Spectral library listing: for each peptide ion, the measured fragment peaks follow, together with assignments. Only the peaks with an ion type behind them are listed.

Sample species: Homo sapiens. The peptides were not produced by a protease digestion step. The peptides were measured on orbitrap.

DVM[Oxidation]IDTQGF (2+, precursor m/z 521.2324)
<pre>
72.081; 16 <V immonium>
74.061; 8 <T immonium>
84.045; 25 <Q-NH3 immonium>
86.097; 44 <L/I immonium>
88.040; 6 <a1>
101.072; 10 <Q immonium>
120.081; 100 <F immonium>
166.086; 97 <y1>
187.108; 36 <a2>
215.103; 14 <b2>
223.108; 49 <y2>
334.139; 4 <a3>
362.138; 54 <b3>
376.156; 15 <M[Oxidation]ID internal>
590.248; 6 <b5>
691.299; 3 <b6>
</pre>
Chance of being right: 99%